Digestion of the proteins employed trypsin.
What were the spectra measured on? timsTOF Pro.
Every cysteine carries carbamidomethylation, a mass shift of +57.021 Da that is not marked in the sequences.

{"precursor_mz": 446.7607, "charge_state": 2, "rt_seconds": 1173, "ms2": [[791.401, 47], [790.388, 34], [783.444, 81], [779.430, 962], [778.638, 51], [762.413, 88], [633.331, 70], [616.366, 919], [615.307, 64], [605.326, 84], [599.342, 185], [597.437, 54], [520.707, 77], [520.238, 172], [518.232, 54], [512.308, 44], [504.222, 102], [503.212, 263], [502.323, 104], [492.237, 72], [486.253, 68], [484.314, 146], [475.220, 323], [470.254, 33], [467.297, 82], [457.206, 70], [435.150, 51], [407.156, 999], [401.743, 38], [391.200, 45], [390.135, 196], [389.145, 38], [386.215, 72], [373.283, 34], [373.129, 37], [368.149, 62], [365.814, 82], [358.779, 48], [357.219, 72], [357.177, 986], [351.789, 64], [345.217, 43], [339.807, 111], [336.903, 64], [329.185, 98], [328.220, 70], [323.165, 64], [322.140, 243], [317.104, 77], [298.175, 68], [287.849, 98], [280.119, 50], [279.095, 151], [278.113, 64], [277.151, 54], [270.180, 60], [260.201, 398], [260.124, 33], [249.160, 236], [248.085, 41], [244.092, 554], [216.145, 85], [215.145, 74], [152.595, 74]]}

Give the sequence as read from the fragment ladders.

The precursor is at m/z 446.7607, its charge is 2+, and its neutral mass is 891.507 Da.

From the C-terminus, the y series, with water plus one proton (19.018) as its origin:
y2 260.201: +241.183 = a gap (could be K + L/I, in either order)
y3 373.283: +113.082 = L/I
y4 502.323: +129.040 = E
y5 616.366: +114.043 = N
y6 779.430: +163.064 = Y
Taking the last y ion from MH+ leaves 113.08 = L/I

The b series is read from the N-terminus and starts from a proton (1.007):
b2 277.151: +276.144 = a gap (could be L/I + Y, in either order)
b3 391.200: +114.049 = N
b4 520.238: +129.038 = E
b5 633.331: +113.093 = L/I
Whole peptide (MH+, less water) minus the last b ion: 241.17 = a gap (could be K + L/I, in either order)

So far the sequence reads LYNEL[241.183 Da], with masses in place of the unread parts. I and L are not distinguished.

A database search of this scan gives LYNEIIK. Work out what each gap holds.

The gap of 241.183 is IK, calculated 241.179.
Its calculated mass is 891.507 Da, and the precursor gives 891.507.

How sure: 98%
Peak assignments: y2 260.201 | y3 373.283 | y4 502.323 | y5 616.366 | y6 779.430 | b2 277.151 | b3 391.200 | b4 520.238 | b5 633.331 | y4-H2O 484.314 | y5-NH3 599.342 | y6-NH3 762.413 | b4-NH3 503.212 | b5-H2O 615.307 | a2 249.160 | a5 605.326 | int NEI 357.177 | int YNE-H2O 389.145 | int YNE 407.156